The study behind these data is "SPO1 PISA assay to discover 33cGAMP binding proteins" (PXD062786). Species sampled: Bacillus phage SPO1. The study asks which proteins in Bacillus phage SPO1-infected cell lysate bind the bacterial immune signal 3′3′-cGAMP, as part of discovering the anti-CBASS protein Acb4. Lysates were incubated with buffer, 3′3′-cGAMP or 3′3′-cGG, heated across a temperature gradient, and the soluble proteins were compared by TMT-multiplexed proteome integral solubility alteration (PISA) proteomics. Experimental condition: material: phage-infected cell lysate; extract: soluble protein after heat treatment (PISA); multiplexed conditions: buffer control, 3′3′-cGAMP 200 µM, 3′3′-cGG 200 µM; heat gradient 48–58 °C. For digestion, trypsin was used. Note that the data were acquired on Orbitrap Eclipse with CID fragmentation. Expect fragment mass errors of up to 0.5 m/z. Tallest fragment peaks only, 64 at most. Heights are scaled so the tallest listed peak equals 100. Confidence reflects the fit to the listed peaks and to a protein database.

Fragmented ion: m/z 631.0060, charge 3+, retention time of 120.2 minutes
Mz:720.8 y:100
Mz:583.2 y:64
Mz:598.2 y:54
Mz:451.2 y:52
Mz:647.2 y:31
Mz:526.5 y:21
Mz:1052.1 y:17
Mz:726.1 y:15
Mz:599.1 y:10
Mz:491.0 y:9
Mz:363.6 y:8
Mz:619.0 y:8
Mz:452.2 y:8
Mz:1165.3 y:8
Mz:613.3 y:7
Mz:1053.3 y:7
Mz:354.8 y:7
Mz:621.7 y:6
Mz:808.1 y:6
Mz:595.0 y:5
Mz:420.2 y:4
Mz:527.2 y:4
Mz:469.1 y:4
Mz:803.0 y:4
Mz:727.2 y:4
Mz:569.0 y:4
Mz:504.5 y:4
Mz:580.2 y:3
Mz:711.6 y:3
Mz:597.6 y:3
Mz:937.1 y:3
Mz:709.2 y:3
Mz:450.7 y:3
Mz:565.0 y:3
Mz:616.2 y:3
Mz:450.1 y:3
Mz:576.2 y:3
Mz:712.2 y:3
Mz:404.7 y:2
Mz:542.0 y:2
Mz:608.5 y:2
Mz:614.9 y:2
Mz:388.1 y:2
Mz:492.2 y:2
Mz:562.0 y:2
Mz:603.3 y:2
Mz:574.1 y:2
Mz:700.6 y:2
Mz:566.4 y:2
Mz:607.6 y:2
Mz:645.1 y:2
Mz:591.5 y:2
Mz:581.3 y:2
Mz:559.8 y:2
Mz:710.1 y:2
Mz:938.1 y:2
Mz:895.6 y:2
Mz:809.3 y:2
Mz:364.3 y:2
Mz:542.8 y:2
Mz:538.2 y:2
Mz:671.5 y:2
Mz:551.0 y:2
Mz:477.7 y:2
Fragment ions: y1 +K[TMTpro] at 451.2 | y2 +F at 598.2 | y3 +Q at 726.1 | y3 2+ at 363.6 | y6 2+ +EDL at 542.0 | b2 +[TMTpro]-DA at 491.0 | b5 +PGY at 808.1 | b5 2+ at 404.7 | b7 +ED at 1052.1 | b7 2+ at 526.5 | b8 +L at 1165.3 | b8 2+ at 583.2 | b9 2+ +Q at 647.2 | b10 2+ +F at 720.8 | y2-H2O at 580.2 | y3-NH3 at 709.2 | y1 13C at 452.2 | b2 13C at 492.2 | y2-H2O 13C at 581.3 | y2 13C at 599.1 | y3-NH3 13C at 710.1 | y3 13C at 727.2
Best match: [TMTpro]-DAPGYEDLQFK[TMTpro]
Certainty: secure
Theoretical neutral mass: 1890.0020 Da | Share of listed intensity explained: 77% | Termini: one end was not made by the enzyme | Residues whose order the peaks leave open: D1-A2, P3-Y5, E6-D7